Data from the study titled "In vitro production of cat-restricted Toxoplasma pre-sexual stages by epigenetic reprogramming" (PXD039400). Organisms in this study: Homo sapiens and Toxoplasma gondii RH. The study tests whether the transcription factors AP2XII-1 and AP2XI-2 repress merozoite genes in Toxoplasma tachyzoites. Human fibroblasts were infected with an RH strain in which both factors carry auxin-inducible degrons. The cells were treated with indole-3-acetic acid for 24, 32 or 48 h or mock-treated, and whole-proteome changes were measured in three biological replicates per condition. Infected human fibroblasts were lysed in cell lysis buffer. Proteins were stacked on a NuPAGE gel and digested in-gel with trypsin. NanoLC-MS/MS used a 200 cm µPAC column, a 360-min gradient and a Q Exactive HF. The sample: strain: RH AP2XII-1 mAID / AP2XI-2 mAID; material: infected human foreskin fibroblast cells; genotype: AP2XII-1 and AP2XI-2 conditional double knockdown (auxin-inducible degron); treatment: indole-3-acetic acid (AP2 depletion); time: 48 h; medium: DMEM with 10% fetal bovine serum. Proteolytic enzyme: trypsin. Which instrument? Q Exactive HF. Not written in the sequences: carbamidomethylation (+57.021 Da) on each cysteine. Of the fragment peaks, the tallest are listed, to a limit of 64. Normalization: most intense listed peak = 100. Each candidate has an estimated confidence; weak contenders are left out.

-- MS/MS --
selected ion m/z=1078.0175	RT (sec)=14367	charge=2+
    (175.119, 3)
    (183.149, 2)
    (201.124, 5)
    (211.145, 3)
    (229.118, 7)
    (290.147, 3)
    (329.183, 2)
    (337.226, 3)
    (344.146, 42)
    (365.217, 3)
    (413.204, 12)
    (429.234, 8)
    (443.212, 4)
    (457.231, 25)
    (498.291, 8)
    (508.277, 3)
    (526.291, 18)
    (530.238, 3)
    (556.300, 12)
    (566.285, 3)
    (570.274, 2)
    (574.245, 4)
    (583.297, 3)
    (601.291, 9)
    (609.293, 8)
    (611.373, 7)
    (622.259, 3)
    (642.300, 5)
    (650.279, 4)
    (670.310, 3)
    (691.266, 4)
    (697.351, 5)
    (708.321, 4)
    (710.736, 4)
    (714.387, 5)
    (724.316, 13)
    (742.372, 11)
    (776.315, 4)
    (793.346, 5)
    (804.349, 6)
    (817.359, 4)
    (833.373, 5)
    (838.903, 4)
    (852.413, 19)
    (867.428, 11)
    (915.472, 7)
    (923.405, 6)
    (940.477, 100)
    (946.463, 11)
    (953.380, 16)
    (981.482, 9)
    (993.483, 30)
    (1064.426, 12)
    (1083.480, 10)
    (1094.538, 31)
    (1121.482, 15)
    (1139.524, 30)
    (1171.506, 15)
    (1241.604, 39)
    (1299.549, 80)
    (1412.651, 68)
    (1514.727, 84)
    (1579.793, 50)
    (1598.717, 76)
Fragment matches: 609.293 -> y5; 724.316 -> y6; 852.413 -> y7; 1139.524 -> y10; 570.274 -> y10(2+); 1299.549 -> y11; 650.279 -> y11(2+); 1412.651 -> y12; 1598.717 -> y13; 229.118 -> b2; 344.146 -> b3; 457.231 -> b4; 556.300 -> b5; 742.372 -> b6; 329.183 -> y3-H2O; 201.124 -> a2; 429.234 -> a4; 714.387 -> a6
Putative peptide: DLDLVWLCGTEKDFDEAK with an M+1 precursor (90%)
Neutral mass: 2154.020 Da (M+1 peak); Residues whose order the peaks leave open: D1-L2, G9-E11, F14-K18